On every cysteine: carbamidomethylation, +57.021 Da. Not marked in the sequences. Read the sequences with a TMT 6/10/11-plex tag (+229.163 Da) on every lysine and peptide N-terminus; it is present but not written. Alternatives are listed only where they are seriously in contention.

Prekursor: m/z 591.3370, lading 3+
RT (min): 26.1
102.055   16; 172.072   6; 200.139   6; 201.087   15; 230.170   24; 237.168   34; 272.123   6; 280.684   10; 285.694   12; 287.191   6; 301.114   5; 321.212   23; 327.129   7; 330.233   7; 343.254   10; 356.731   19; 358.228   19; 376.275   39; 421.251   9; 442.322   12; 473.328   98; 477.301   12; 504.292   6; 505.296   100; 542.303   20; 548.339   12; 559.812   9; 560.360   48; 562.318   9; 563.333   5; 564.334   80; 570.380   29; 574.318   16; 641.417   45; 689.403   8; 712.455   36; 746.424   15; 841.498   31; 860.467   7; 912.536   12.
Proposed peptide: IVQAAEANGESPK [firm, 99%]
Chemical formula: C71[13C]8H132N18[15N]2O25 | Calculated monoisotopic mass: 1770.9882 Da | Precursor mass error: +0.6 ppm | Intensity explained: 57% | Bonds covered: 12 of 12 | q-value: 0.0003 | Source protein: Methionine--tRNA ligase (metG, A0ABX6NAD1) | Location: 55-67 | Species: Oceanidesulfovibrio marinus | Neutral mass: 1770.989 Da
Fragment ions:
102.055   16 = immonium E; 172.072   6 = internal NG; 200.139   6 = ?; 201.087   15 = internal AE; 230.170   24 = whole tag; 237.168   34 = y2^2+; 272.123   6 = internal AAE; 280.684   10 = y3^2+; 285.694   12 = ?; 287.191   6 = ?; 301.114   5 = internal NGE; 321.212   23 = ?; 327.129   7 = ?; 330.233   7 = ?; 343.254   10 = b1; 356.731   19 = ?; 358.228   19 = ?; 376.275   39 = y1; 421.251   9 = ?; 442.322   12 = b2; 473.328   98 = y2; 477.301   12 = ?; 504.292   6 = ?; 505.296   100 = ?; 542.303   20 = ?; 548.339   12 = ?; 559.812   9 = ?; 560.360   48 = y3; 562.318   9 = ?; 563.333   5 = ?; 564.334   80 = ?; 570.380   29 = b3; 574.318   16 = ?; 641.417   45 = b4; 689.403   8 = y4; 712.455   36 = b5; 746.424   15 = y5; 841.498   31 = b6; 860.467   7 = y6; 912.536   12 = b7.

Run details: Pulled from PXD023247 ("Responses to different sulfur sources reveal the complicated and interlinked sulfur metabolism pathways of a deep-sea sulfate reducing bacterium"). The biological source of the sample is Oceanidesulfovibrio marinus. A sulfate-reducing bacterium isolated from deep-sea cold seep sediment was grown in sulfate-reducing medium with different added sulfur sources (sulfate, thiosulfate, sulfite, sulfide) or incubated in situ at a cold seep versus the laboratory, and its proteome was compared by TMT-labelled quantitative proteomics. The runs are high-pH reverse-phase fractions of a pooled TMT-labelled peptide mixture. Sample conditions: run type: fraction series; strain: CS1; material: cells. The peptides come from proteins digested with trypsin. The instrument in this experiment was Q Exactive Plus; ions were fragmented by HCD.